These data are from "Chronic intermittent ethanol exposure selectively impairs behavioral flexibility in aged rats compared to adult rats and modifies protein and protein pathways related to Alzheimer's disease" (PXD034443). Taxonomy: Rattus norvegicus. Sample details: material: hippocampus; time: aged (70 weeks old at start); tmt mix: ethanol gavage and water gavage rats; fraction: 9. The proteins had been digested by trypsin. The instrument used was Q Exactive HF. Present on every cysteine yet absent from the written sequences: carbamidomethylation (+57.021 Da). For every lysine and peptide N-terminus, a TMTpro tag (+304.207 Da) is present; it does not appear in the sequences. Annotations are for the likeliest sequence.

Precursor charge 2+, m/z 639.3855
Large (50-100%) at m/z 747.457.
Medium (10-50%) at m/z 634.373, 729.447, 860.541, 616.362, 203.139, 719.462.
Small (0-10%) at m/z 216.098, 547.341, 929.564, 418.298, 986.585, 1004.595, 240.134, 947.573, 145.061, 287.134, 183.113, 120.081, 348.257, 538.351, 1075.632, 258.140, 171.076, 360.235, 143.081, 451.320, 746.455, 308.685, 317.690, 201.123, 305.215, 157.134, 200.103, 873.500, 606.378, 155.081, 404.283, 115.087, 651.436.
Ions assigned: 203.139 y2, 418.298 b1, 547.341 b2, 634.373 b3, 747.457 b4, 860.541 b5, 947.573 b6, 1004.595 b7, 1075.632 b8, 616.362 b3-18, 729.447 b4-18, 929.564 b6-18, 986.585 b7-18, 606.378 a3, 719.462 a4, 115.087 int. AA-28, 143.081 int. AA, 145.061 int. SG, 183.113 int. SI-18, 200.103 int. GAA, 201.123 int. SI, 216.098 int. SGA, 287.134 int. SGAA, 305.215 whole tag
First choice: LESIISGAAL
Probability correct: 99%
Precursor mass error: +0.1 ppm; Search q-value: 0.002; Neutral mass: 1276.756 Da; Termini: one end was not made by the enzyme; Residues the ladder does not order: A9-L10